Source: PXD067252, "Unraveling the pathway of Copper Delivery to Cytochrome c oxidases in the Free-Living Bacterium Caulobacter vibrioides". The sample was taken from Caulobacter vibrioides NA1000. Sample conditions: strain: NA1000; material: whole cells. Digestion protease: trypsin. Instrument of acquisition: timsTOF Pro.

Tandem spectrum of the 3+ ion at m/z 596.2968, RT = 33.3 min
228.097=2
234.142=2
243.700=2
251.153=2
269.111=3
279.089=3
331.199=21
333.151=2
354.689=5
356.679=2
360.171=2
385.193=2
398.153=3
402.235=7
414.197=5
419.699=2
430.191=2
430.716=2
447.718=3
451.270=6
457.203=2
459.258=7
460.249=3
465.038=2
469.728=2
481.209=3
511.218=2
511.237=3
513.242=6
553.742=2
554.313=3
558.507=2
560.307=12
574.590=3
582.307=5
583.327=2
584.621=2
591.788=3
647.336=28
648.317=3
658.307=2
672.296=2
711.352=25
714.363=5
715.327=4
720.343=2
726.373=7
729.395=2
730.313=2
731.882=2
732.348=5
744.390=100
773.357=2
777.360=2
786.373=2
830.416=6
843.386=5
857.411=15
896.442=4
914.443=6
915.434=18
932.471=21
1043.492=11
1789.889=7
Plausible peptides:
  SIIHMEFGQPSTGAPSK (prob. 99%)
PTMs: none | Mass error: -1.9 ppm | Matched intensity: 62% | Bond coverage: 11 of 16
Marked peaks:
228.097=2 (?)
234.142=2 (y2)
243.700=2 (?)
251.153=2 (?)
269.111=3 (?)
279.089=3 (?)
331.199=21 (y3)
333.151=2 (?)
354.689=5 (?)
356.679=2 (?)
360.171=2 (?)
385.193=2 (?)
398.153=3 (?)
402.235=7 (y4)
414.197=5 (internal-QPST)
419.699=2 (?)
430.191=2 (?)
430.716=2 (?)
447.718=3 (?)
451.270=6 (b4)
457.203=2 (?)
459.258=7 (y5)
460.249=3 (?)
465.038=2 (?)
469.728=2 (?)
481.209=3 (?)
511.218=2 (?)
511.237=3 (internal-IHME)
513.242=6 (b9-H2O++)
553.742=2 (?)
554.313=3 (a5)
558.507=2 (?)
560.307=12 (y6)
574.590=3 (?)
582.307=5 (b5)
583.327=2 (?)
584.621=2 (?)
591.788=3 (?)
647.336=28 (y7)
648.317=3 (?)
658.307=2 (?)
672.296=2 (?)
711.352=25 (b6)
714.363=5 (?)
715.327=4 (?)
720.343=2 (b14-NH3++)
726.373=7 (y8-H2O)
729.395=2 (?)
730.313=2 (?)
731.882=2 (?)
732.348=5 (?)
744.390=100 (y8)
773.357=2 (?)
777.360=2 (b15++)
786.373=2 (?)
830.416=6 (?)
843.386=5 (?)
857.411=15 (?)
896.442=4 (?)
914.443=6 (?)
915.434=18 (b8)
932.471=21 (?)
1043.492=11 (b9)
1789.889=7 (?)